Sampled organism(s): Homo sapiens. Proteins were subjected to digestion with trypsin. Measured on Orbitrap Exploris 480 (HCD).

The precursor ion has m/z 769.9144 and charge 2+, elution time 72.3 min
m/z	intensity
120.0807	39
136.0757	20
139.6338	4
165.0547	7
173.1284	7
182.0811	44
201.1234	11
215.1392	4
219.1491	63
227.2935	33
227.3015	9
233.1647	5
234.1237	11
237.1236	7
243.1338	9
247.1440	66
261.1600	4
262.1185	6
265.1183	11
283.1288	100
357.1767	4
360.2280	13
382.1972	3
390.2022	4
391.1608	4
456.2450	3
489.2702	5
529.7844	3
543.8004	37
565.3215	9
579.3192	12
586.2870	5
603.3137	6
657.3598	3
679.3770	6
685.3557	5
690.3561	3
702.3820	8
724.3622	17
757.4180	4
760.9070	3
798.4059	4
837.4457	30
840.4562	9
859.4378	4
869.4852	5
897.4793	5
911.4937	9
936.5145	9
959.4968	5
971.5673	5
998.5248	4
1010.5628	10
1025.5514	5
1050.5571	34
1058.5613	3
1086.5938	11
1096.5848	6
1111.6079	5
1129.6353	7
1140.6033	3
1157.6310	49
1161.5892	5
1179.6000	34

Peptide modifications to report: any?
The answer is no.

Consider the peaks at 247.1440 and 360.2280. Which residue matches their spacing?
A difference of 113.0840 is observed; it matches leucine or isoleucine (L/I), residue mass 113.0841.

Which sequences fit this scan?
VFLENVIRDAVTY (prob. 99%)

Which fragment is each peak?
y1 182.08; y2 283.13; y3 382.20; y6 724.36; y7 837.45; y8 936.51; y9 1050.56; y10 1179.60; b2 247.14; b3 360.23; b4 489.27; b5 603.31; b6 702.38; b8 971.57; b9 1086.59; b9++ 543.80; b10 1157.63; b10++ 579.32; b12++ 679.38; y2-H2O 265.12; y10-H2O 1161.59; b5-NH3 586.29; b6-NH3 685.36; b10-NH3 1140.60; a2 219.15; a10 1129.64; prec-H2O++ 760.91; int(VT-CO) 173.13; int(VT) 201.12; int(LE-CO) 215.14; int(FL-CO) 233.16; int(LE) 243.13; int(FL) 261.16; int(LEN) 357.18; int(FLE) 390.20; int(LENV) 456.25; imm F 120.08; imm Y 136.08

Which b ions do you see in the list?
b2, b3, b4, b5, b6, b8, b9, b10 and b12.

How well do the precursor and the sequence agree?
By calculation the m/z is 769.9143, which means an error of +0.1 ppm.

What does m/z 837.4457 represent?
For m/z 837.4457, the assignment is y7: the last 7 residues (IRDAVTY), charge 1+.

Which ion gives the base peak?
That peak, m/z 283.1288, is y2: the last 2 residues (TY), charge 1+.